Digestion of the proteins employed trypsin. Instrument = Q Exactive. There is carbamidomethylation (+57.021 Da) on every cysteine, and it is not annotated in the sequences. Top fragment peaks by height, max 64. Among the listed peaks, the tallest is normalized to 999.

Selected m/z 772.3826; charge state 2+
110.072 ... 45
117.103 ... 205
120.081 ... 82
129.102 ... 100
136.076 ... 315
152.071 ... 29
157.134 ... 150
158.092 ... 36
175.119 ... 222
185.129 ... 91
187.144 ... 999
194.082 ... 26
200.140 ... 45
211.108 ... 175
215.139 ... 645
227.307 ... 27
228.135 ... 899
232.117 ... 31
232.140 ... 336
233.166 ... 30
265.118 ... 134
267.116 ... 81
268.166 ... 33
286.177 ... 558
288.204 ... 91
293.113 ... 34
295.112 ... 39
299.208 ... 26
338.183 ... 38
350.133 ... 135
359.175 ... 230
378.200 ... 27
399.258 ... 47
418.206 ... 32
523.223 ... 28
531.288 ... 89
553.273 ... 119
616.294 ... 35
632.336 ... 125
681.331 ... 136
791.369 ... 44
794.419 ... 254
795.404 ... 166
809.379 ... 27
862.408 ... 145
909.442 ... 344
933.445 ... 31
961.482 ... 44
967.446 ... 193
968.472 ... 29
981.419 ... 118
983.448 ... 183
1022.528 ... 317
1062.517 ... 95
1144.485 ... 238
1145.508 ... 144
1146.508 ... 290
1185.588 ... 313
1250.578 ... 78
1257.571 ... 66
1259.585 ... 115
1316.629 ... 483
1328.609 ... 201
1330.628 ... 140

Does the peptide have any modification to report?
No modification to report.

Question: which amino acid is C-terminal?
Arginine, symbol R.

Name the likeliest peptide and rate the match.
VQMYLDIQSQYR
Probability correct: 0.99

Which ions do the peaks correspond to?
{"175.119": "y1 +R", "338.183": "y2 +Y", "553.273": "y4 +SQ", "681.331": "y5 +Q", "794.419": "y6 +I", "909.442": "y7 +D", "1022.528": "y8 +L", "1185.588": "y9 +Y", "1316.629": "y10 +M", "228.135": "b2 +VQ", "359.175": "b3 +M", "158.092": "y1-NH3", "211.108": "b2-NH3", "200.140": "a2", "523.223": "internal MYLD", "136.076": "immonium Y"}

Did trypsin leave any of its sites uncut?
The peptide contains none.